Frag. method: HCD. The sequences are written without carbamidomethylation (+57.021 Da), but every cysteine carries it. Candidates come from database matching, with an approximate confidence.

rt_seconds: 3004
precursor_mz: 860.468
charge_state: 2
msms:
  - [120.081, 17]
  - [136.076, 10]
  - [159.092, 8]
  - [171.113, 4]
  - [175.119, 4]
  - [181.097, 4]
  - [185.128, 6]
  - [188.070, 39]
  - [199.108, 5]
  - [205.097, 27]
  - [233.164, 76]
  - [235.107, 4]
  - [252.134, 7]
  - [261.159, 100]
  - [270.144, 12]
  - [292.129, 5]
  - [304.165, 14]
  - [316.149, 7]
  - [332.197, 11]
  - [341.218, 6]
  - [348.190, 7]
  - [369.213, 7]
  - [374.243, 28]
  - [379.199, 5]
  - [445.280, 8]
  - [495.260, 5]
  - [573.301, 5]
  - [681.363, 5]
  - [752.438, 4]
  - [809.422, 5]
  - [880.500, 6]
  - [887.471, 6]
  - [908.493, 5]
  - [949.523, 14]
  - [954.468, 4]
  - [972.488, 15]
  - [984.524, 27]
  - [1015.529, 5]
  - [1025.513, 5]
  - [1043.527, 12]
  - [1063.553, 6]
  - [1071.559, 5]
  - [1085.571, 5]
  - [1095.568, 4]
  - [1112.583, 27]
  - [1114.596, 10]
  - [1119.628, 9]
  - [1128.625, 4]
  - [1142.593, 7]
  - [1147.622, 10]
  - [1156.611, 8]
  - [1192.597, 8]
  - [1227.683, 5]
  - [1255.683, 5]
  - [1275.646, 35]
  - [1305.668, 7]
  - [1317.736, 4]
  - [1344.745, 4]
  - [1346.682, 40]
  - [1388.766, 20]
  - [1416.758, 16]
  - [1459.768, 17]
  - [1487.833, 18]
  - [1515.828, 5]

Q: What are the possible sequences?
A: LFIAYQGRPTPTAVW (prob. 0.99)

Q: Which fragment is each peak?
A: imm. F 120.081, imm. Y 136.076, imm. W 159.092, int AV 171.113, int PT-H2O 181.097, int IA 185.128, int PT 199.108, y(1) 205.097, a(2) 233.164, int AY 235.107, int PTA-H2O 252.134, b(2) 261.159, int PTA 270.144, int YQ 292.129, y(2) 304.165, int FIA 332.197, int IAY 348.190, int PTAV 369.213, b(3) 374.243, b(4) 445.280, int FIAY 495.260, y(5) 573.301, b(8) 949.523, y(9) 984.524, y(10) 1112.583, a(10) 1119.628, b(10) 1147.622, y(11) 1275.646, y(12) 1346.682, a(13) 1388.766, b(13) 1416.758, y(13) 1459.768, a(14) 1487.833, b(14) 1515.828

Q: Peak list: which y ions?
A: y1, y2, y5, y9, y10, y11, y12 and y13.

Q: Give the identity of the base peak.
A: For m/z 261.159, the assignment is b(2): the first 2 residues (LF), charge 1+.

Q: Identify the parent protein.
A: Titin (TTN, Q8WZ42), residues 29304 to 29318.